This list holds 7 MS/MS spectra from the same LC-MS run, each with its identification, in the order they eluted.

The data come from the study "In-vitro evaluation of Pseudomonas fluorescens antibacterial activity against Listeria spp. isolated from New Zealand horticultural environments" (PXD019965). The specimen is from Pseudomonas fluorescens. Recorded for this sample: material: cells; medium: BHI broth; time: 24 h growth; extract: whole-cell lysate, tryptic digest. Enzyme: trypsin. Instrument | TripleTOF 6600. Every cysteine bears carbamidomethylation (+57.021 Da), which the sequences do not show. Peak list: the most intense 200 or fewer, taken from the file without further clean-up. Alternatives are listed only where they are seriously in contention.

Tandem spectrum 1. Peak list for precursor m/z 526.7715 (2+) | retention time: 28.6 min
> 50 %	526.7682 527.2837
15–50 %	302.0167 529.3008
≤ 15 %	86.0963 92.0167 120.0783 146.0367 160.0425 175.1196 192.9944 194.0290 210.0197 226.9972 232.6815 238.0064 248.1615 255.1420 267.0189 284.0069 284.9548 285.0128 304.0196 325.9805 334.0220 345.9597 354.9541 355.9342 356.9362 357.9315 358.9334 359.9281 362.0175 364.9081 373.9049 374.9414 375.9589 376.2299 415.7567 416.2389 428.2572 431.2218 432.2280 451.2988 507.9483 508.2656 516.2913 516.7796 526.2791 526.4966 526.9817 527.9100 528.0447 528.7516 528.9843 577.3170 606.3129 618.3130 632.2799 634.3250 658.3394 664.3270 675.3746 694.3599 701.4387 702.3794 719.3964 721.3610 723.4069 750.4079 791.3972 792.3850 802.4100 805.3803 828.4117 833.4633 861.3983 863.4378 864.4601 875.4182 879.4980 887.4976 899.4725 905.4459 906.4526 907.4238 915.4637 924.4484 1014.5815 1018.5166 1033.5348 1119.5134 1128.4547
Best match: FLADSRDTK - 90%
Matched peaks: 86.0963 Imm-L/I | 120.0783 Imm-F | 248.1615 y2 | 606.3129 y5 | 721.3610 y6 | 792.3850 y7 | 805.3803 b7

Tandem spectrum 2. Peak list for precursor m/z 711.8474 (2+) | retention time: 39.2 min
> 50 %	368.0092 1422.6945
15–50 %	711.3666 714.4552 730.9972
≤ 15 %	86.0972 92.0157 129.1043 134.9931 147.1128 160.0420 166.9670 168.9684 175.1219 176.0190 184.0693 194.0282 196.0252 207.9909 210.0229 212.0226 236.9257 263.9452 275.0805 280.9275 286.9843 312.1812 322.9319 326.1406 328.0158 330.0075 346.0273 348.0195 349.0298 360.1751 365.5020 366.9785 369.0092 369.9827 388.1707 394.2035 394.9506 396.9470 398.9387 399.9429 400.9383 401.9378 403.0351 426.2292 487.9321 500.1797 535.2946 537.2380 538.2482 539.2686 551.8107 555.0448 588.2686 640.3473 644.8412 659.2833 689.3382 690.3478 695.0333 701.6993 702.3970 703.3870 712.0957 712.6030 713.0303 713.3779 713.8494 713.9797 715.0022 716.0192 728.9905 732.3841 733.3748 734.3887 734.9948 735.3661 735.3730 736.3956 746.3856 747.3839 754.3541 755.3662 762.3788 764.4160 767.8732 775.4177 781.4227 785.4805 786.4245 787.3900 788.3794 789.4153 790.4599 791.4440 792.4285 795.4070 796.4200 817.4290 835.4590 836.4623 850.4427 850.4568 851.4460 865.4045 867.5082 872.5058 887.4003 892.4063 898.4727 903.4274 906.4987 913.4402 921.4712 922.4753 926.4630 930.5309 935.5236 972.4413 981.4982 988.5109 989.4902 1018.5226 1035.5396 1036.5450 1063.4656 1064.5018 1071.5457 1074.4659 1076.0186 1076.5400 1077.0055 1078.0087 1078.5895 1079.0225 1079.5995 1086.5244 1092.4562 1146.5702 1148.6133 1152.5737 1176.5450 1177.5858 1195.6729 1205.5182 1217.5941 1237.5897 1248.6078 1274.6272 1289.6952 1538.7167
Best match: CNIEAAPGIHGQR - 90%
Matched peaks: 86.0972 Imm-L/I | 175.1219 y1 | 275.0805 b2 | 360.1751 a3 | 388.1707 b3 | 500.1797 b4-NH3 | 659.2833 b6 | 747.3839 y7-NH3 | 764.4160 y7 | 835.4590 y8 | 836.4623 y8 iso1 | 906.4987 y9 | 1018.5226 y10-NH3 | 1035.5396 y10 | 1036.5450 y10 iso1 | 1148.6133 y11 | 1248.6078 b12 | 1422.6945 precursor

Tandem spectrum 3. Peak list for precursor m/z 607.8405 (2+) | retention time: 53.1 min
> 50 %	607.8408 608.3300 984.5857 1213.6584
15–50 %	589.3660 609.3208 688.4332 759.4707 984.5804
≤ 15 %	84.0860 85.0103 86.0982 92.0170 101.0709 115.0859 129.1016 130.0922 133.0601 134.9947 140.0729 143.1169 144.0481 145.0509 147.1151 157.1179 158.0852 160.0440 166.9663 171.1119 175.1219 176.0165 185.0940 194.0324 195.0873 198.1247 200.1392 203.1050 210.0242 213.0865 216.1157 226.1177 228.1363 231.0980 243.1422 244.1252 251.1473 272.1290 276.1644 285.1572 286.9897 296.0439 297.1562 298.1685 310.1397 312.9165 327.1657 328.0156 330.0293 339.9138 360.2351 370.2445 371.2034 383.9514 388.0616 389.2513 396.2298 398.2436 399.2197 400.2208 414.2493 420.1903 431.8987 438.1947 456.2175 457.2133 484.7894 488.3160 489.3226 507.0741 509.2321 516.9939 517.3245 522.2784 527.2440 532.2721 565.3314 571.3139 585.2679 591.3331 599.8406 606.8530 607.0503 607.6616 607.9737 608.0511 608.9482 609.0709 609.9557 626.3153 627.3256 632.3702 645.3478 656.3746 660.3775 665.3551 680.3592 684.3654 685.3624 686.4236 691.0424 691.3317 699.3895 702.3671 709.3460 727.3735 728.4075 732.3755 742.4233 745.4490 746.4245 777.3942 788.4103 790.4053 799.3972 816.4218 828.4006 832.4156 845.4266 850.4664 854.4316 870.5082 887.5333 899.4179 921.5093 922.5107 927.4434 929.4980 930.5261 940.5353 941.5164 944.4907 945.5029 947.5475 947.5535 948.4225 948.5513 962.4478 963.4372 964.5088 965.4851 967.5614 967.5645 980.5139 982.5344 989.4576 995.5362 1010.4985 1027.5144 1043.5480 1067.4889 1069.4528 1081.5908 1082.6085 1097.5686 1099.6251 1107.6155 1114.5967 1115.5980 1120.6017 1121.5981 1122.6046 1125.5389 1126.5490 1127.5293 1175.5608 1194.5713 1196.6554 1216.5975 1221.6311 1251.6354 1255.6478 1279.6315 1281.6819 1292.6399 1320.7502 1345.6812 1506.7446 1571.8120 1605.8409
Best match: ETPQAVTVITR - 99%
Matched peaks: 86.0982 Imm-L/I | 101.0709 Imm-Q | 143.1169 internal AV-CO | 171.1119 internal AV | 175.1219 y1 | 198.1247 internal PQ-CO | 203.1050 a2 | 213.0865 b2-H2O | 226.1177 internal PQ | 231.0980 b2 | 276.1644 y2 | 297.1562 internal PQA | 310.1397 b3-H2O | 327.1657 internal TPQ | 389.2513 y3 | 400.2208 internal QAVT | 438.1947 b4-H2O | 456.2175 b4 | 488.3160 y4 | 489.3226 y4 iso1 | 509.2321 b5-H2O | 527.2440 b5 | 589.3660 y5 | 607.8408 precursor++ | 626.3153 b6 | 688.4332 y6 | 709.3460 b7-H2O | 727.3735 b7 | 759.4707 y7 | 870.5082 y8-NH3 | 887.5333 y8 | 921.5093 b9-H2O | 922.5107 b9-H2O iso1 | 967.5614 y9-NH3 | 984.5857 y9

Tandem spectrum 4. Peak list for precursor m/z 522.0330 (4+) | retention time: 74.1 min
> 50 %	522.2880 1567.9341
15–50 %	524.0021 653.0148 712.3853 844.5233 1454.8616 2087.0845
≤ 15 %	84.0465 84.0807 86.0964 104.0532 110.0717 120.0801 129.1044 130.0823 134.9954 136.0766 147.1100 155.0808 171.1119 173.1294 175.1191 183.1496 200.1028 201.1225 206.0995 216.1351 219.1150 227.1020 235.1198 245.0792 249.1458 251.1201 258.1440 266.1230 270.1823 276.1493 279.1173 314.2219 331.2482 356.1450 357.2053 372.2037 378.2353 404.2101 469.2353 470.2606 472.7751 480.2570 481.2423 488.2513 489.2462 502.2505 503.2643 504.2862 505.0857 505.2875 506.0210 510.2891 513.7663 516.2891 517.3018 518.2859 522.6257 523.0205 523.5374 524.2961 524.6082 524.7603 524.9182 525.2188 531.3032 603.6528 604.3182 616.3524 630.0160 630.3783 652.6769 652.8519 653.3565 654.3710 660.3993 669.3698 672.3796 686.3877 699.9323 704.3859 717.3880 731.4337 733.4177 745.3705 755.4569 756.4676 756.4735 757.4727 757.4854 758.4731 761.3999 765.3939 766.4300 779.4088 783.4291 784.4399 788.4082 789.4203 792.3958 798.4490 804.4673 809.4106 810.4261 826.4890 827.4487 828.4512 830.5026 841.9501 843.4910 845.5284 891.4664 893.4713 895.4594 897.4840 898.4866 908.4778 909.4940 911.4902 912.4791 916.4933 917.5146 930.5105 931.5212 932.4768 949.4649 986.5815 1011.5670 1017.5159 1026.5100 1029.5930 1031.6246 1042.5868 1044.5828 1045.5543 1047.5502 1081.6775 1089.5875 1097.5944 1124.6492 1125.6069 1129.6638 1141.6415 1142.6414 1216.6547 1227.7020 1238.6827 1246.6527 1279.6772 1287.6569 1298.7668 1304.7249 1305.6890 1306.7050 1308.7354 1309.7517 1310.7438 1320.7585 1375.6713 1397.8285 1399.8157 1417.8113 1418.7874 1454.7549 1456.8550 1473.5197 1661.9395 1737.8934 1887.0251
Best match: AGAPEEILYVSKPHIGTFR - 90%
Matched peaks: 84.0807 Imm-K-NH3 | 86.0964 Imm-L/I | 110.0717 Imm-H | 120.0801 Imm-F | 136.0766 Imm-Y | 175.1191 y1 | 200.1028 b3 | 480.2570 y4 | 652.8519 y11++ | 653.0148 y17+++ | 669.3698 b13-H2O++ | 712.3853 y6-H2O | 810.4261 y7-NH3 | 827.4487 y7 | 828.4512 y7 iso1 | 1042.5868 y9 | 1141.6415 y10 | 1142.6414 y10 iso1 | 1287.6569 y11-NH3 | 1304.7249 y11 | 1417.8113 y12

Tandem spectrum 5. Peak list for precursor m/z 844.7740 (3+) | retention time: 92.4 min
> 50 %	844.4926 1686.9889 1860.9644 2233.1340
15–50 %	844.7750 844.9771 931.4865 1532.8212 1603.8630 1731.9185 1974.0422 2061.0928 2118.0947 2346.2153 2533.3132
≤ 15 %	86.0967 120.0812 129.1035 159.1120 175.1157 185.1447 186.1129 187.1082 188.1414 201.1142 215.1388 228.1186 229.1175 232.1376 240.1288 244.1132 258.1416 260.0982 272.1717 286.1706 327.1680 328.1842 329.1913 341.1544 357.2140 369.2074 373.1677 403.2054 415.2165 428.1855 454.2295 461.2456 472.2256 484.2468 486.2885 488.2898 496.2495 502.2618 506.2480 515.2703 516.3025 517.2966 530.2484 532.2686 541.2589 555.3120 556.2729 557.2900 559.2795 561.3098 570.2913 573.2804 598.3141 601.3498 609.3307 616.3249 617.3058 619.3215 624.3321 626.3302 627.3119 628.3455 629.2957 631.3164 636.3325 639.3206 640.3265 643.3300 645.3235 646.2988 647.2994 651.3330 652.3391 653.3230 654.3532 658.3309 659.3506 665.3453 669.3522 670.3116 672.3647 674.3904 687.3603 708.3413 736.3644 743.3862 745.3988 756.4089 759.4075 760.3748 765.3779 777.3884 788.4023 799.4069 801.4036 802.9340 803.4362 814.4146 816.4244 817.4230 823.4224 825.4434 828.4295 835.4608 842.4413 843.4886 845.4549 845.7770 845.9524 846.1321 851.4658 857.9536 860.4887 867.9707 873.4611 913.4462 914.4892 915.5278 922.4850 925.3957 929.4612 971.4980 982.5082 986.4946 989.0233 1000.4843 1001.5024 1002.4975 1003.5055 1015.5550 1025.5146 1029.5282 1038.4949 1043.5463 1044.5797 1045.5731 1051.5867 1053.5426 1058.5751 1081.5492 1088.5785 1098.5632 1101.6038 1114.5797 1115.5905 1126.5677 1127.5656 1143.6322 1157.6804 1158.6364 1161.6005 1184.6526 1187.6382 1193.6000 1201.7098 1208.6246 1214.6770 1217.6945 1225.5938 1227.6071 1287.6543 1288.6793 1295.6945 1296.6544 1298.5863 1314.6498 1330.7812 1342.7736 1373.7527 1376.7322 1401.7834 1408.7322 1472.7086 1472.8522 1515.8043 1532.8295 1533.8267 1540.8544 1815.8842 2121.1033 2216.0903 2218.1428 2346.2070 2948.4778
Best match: SVLDGSLEQAPENVLLYATSNRR - 90%
Matched peaks: 86.0967 Imm-L/I | 159.1120 a2 | 175.1157 y1 | 187.1082 b2 | 229.1175 internal LD | 258.1416 y4-NH3++ | 415.2165 b4 | 454.2295 b5-H2O | 515.2703 y4-NH3 | 541.2589 b6-H2O | 559.2795 b6 | 616.3249 y5-NH3 | 654.3532 b7-H2O | 672.3647 b7 | 687.3603 y6-NH3 | 801.4036 b8 | 844.7750 precursor+++ | 857.9536 y15-NH3++ | 922.4850 y16-NH3++ | 929.4612 b9 | 1000.4843 b10 | 1515.8043 y13-NH3 | 1532.8212 y13 | 1533.8267 y13 iso1 | 1603.8630 y14 | 1731.9185 y15 | 1860.9644 y16 | 1974.0422 y17 | 2061.0928 y18 | 2118.0947 y19 | 2216.0903 y20-NH3 | 2233.1340 y20 | 2346.2070 y21

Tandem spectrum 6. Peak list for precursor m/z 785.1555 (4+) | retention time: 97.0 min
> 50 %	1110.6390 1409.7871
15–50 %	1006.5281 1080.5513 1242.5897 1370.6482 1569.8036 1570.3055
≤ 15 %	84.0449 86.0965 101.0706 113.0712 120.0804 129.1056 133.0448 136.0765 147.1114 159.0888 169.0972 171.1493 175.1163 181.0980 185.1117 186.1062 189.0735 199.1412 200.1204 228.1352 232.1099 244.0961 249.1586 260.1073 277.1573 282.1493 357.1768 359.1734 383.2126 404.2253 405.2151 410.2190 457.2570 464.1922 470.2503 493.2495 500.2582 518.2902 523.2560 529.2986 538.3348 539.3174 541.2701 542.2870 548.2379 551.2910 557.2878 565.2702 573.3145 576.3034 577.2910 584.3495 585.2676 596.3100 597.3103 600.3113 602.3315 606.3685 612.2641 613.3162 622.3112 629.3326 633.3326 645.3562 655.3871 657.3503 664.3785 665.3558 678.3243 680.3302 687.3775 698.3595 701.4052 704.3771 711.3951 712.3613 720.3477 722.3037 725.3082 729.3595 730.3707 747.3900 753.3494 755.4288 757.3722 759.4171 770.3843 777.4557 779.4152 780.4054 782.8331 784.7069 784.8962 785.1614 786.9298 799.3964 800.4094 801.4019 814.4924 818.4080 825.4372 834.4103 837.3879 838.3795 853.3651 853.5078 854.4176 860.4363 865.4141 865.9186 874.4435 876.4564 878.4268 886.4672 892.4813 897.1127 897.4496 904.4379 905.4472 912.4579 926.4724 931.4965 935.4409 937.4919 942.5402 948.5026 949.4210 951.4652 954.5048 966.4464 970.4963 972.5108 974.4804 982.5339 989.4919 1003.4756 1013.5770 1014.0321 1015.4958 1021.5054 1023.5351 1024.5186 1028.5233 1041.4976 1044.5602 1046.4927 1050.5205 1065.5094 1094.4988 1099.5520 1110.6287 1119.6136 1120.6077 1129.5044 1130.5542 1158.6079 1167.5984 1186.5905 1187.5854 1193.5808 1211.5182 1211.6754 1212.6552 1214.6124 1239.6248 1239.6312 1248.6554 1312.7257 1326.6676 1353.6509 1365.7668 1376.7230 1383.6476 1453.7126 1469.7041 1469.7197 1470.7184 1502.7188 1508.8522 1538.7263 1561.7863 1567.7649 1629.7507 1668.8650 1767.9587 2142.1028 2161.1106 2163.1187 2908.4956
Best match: YLQLCAEHNIQVCVPTTPAQIYHLLR - 99%
Matched peaks: 84.0449 Imm-E-H2O | 86.0965 Imm-L/I | 101.0706 Imm-Q | 136.0765 Imm-Y | 169.0972 internal PA | 175.1163 y1 | 228.1352 internal NI | 232.1099 internal VC-CO | 249.1586 a2 | 260.1073 internal VC | 277.1573 b2 | 359.1734 internal VCV | 405.2151 b3 | 493.2495 internal HNIQ | 518.2902 b4 | 538.3348 y4 | 678.3243 b5 | 701.4052 y5 | 814.4924 y6 | 904.4379 b15-H2O++ | 942.5402 y7 | 948.5026 y16++ | 954.5048 y24+++ | 1013.5770 y8 | 1110.6390 y9 | 1129.5044 b9 | 1186.5905 y20-NH3++ | 1211.6754 y10 | 1242.5897 b10 | 1312.7257 y11 | 1370.6482 b11 | 1409.7871 y12 | 1469.7197 b12 | 1470.7184 b12 iso1 | 1508.8522 y13 | 1629.7507 b13 | 1668.8650 y14 | 1767.9587 y15

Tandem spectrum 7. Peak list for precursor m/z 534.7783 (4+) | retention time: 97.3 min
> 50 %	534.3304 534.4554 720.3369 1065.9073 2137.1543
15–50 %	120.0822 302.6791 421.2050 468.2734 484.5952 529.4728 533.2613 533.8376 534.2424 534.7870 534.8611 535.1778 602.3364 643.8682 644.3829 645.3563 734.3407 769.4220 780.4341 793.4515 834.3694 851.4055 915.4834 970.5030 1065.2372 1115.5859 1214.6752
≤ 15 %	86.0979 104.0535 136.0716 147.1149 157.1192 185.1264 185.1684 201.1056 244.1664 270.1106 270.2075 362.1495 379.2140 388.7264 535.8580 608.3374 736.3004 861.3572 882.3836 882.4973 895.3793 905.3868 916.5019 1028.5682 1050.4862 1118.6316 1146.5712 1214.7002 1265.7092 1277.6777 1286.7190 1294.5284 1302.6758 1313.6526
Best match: KAMFQNMAVSLFEHELIK - 90%
Matched peaks: 86.0979 Imm-L/I | 104.0535 Imm-M | 120.0822 Imm-F | 147.1149 y1 | 720.3369 b6 | 834.3694 b7-NH3 | 851.4055 b7 | 905.3868 b8-NH3 | 915.4834 y7 | 1028.5682 y8 | 1115.5859 y9 | 1214.6752 y10